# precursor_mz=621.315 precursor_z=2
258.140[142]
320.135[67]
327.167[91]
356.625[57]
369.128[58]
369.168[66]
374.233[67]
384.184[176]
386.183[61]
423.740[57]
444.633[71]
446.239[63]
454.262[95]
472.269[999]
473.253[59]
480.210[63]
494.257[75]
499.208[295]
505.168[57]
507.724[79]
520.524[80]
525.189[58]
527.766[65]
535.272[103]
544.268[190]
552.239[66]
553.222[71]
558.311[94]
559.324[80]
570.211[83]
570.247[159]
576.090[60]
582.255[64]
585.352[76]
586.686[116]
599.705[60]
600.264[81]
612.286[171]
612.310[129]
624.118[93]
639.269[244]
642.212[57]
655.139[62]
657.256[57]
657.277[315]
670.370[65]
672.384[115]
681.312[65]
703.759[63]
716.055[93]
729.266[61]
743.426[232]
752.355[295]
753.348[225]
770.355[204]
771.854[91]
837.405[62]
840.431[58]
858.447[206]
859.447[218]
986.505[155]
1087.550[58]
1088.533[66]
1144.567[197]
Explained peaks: 472.269 (y4) | 585.352 (y5 +I) | 672.384 (y6 +S) | 743.426 (y7 +A) | 858.447 (y8 +D) | 986.505 (y9 +Q) | 1087.550 (y10 +T) | 1144.567 (y11 +G) | 384.184 (b4) | 499.208 (b5 +D) | 570.247 (b6 +A) | 657.277 (b7 +S) | 770.355 (b8 +I) | 258.140 (y2-H2O) | 454.262 (y4-H2O) | 840.431 (y8-H2O) | 535.272 (y10-H2O 2+) | 552.239 (b6-H2O) | 553.222 (b6-NH3) | 639.269 (b7-H2O) | 752.355 (b8-H2O) | 612.310 (precursor-H2O 2+) | 859.447 (y8 isotope)
Matches:
1) PGTQDASIPVEK (0.99)
Share of listed intensity explained: 59% | Bonds covered: 8 of 11 | Stretches of unproven order: P9-K12

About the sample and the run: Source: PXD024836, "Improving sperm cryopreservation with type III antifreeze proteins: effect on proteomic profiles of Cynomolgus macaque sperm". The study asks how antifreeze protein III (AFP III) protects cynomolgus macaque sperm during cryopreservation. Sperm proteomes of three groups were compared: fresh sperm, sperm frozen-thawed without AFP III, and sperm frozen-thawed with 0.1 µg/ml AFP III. Sample details: organism: Macaca fascicularis; material: sperm. Digestion enzyme: trypsin. MS used: timsTOF Pro.